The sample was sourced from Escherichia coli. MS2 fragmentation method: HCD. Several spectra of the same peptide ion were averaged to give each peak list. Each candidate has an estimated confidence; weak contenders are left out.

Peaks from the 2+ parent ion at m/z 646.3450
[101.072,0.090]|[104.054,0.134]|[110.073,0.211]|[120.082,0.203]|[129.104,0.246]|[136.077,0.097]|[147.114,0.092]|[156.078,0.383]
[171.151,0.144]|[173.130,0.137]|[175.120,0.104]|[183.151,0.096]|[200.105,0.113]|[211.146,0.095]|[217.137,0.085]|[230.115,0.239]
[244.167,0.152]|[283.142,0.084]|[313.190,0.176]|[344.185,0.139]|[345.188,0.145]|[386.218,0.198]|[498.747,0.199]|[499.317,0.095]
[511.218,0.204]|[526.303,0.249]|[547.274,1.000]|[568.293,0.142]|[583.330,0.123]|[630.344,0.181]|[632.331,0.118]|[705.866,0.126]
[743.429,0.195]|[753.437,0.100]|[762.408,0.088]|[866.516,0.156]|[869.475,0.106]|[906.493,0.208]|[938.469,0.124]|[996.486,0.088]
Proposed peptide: GVTQYLMLPNR 99%
Elemental formula: C57H94N16O16S; Calculated mass: 1290.6754 Da; Intensity explained: 25%; Species: Escherichia coli
Peak assignments:
[101.072,0.090] = imm(Q)|[104.054,0.134] = imm(M)|[110.073,0.211] = ?|[120.082,0.203] = ?|[129.104,0.246] = a2|[136.077,0.097] = imm(Y)|[147.114,0.092] = ?|[156.078,0.383] = ?
[171.151,0.144] = ?|[173.130,0.137] = ?|[175.120,0.104] = y1|[183.151,0.096] = ?|[200.105,0.113] = ?|[211.146,0.095] = ?|[217.137,0.085] = ?|[230.115,0.239] = ?
[244.167,0.152] = ?|[283.142,0.084] = ?|[313.190,0.176] = ?|[344.185,0.139] = ?|[345.188,0.145] = ?|[386.218,0.198] = b4|[498.747,0.199] = ?|[499.317,0.095] = y4
[511.218,0.204] = ?|[526.303,0.249] = ?|[547.274,1.000] = ?|[568.293,0.142] = y9^2+|[583.330,0.123] = ?|[630.344,0.181] = y5|[632.331,0.118] = ?|[705.866,0.126] = ?
[743.429,0.195] = y6|[753.437,0.100] = ?|[762.408,0.088] = ?|[866.516,0.156] = ?|[869.475,0.106] = ?|[906.493,0.208] = b8|[938.469,0.124] = ?|[996.486,0.088] = ?